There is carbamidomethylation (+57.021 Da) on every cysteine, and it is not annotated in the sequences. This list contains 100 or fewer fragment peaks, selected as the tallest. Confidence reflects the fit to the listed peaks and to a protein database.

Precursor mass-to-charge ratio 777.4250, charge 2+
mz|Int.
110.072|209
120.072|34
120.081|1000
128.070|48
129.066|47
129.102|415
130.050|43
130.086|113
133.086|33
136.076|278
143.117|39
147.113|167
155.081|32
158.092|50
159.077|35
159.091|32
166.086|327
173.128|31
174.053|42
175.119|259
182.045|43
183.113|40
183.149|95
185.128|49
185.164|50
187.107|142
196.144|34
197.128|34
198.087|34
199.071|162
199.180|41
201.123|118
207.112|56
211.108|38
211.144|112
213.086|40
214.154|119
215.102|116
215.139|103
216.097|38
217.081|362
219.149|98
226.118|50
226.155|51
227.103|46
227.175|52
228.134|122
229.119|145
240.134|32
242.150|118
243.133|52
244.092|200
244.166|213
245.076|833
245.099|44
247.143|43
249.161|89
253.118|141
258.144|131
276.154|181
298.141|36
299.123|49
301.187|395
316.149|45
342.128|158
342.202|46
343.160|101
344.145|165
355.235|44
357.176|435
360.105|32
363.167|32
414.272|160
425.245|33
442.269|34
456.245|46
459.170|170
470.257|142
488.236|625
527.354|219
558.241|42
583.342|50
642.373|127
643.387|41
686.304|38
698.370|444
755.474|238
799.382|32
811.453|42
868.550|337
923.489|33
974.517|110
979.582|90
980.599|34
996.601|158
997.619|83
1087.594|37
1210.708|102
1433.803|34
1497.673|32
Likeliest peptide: N[Deamidated]EVDVQILDLLGPK
Confidence: near certain
PTMs: deamidation on N1 | Molecular formula: C69H116N16O24 | Theoretical neutral mass: 1552.8348 Da | Mass error: +0.4 ppm | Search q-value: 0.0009 | Residues whose order the peaks leave open: N1-E2, L8-D9
Identified fragments: 129.10 -> y1-H2O, 130.09 -> y1-NH3, 147.11 -> y1, 217.08 -> a2, 226.16 -> y2-H2O, 244.17 -> y2, 245.08 -> b2, 301.19 -> y3, 316.15 -> a3, 342.20 -> int. ILD, 343.16 -> int. DVQ, 344.15 -> b3, 355.24 -> int. QIL, 414.27 -> y4, 456.25 -> int. DVQI, 459.17 -> b4, 470.26 -> int. QILD, 527.35 -> y5, 558.24 -> b5, 686.30 -> b6, 755.47 -> y7, 799.38 -> b7, 868.55 -> y8, 979.58 -> y9-NH3, 996.60 -> y9, 1210.71 -> y11

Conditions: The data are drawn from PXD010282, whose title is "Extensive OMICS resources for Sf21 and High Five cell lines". The study covers Spodoptera frugiperda and Trichoplusia ni. Experimental condition: strain: Sf21; material: cells; extract: tryptic peptides, high pH reversed-phase prefractionated; method: MaxQuant Andromeda peak list, HCD FTMS. Proteins were subjected to digestion with trypsin. Multiply charged fragments may be listed at their singly charged m/z, since the data were charge-deconvoluted.